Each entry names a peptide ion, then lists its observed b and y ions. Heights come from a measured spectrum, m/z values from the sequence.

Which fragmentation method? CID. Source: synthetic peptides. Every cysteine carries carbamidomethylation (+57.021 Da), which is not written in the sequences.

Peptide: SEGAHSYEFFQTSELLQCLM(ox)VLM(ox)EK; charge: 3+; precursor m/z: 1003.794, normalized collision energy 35
391.693 21 y6++
423.191 468 y3+
431.172 10 b8++
482.199 31 b5+
528.250 21 y8++
536.275 270 y4+
569.231 31 b6+
578.241 21 b10++
592.280 31 y9++
635.343 219 y5+
642.270 21 b11++
648.822 42 y10++
692.794 31 b12++
705.364 31 y11++
732.295 42 b7+
736.310 62 b13++
769.885 52 y12++
782.379 270 y6+
800.831 83 b14++
813.401 52 y13++
857.373 302 b15++
861.337 83 b8+
863.925 62 y14++
895.463 229 y7+
913.915 333 b16++
977.945 312 b17++
1008.406 10 b9+
1055.493 333 y8+
1057.960 146 b18++
1075.023 21 y17++
1114.502 166 b19++
1139.544 21 y18++
1155.474 73 b10+
1183.552 333 y9+
1188.020 229 b20++
1221.075 62 y19++
1237.554 448 b21++
1264.592 21 y20++
1283.533 62 b11+
1294.096 999 b22++
1296.636 250 y10+
1333.121 31 y21++
1367.614 416 b23++
1368.640 448 y22++
1384.580 62 b12+
1397.150 31 y23++
1409.720 42 y11+
1432.135 73 b24++
1461.672 21 y24++
1471.612 21 b13+
1538.763 21 y12+
1600.655 21 b14+
1713.739 21 b15+
1826.823 31 b16+

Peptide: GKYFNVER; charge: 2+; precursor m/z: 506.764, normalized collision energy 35
175.119 390 y1+
186.124 110 b2+
304.162 170 y2+
332.674 50 y5++
349.187 130 b3+
403.230 230 y3+
419.708 20 b7++
478.253 250 y7++
496.255 170 b4+
517.273 559 y4+
610.298 50 b5+
664.341 999 y5+
709.367 110 b6+
827.405 859 y6+
838.409 410 b7+

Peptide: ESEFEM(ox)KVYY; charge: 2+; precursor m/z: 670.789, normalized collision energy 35
345.145 769 y2+
346.124 140 b3+
424.697 20 y6++
444.213 80 y3+
449.187 20 b7++
493.193 20 b4+
498.231 20 y7++
498.721 180 b8++
562.752 20 y8++
572.308 60 y4+
580.252 799 b9++
622.235 30 b5+
719.343 80 y5+
769.271 50 b6+
848.386 80 y6+
897.366 70 b7+
995.454 100 y7+
996.434 999 b8+
1124.497 20 y8+
1159.498 280 b9+

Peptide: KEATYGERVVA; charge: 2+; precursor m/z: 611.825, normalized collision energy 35
258.145 80 b2+
315.682 10 y6++
329.182 60 b3+
430.230 60 b4+
444.293 100 y4+
468.233 120 b8++
517.767 280 b9++
547.777 20 y10++
567.301 999 b10++
573.336 50 y5+
593.293 160 b5+
630.357 320 y6+
650.314 20 b6+
779.357 70 b7+
793.420 330 y7+
894.468 330 y8+
935.458 20 b8+
965.505 579 y9+
1034.526 20 b9+
1094.548 500 y10+

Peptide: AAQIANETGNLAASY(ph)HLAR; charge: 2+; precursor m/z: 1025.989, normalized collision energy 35
359.240 50 y3+
384.224 50 b4+
455.261 80 b5+
496.299 160 y4+
541.263 10 y9++
569.304 30 b6+
677.319 40 y12++
698.347 100 b7+
739.329 180 y5+
799.394 230 b8+
826.361 619 y6+
834.380 210 y15++
856.416 20 b9+
890.923 240 y16++
897.398 729 y7+
903.415 20 b17++
938.933 70 b18++
954.952 40 y17++
968.435 999 y8+
970.459 120 b10+
990.470 60 y18++
1081.519 220 y9+
1083.543 240 b11+
1154.580 160 b12+
1195.562 150 y10+
1225.617 60 b13+
1252.583 460 y11+
1312.649 30 b14+
1353.631 470 y12+
1482.674 100 y13+
1555.679 20 b15+
1596.717 230 y14+
1667.754 190 y15+
1692.738 50 b16+
1780.838 20 y16+
1805.822 70 b17+
1876.859 100 b18+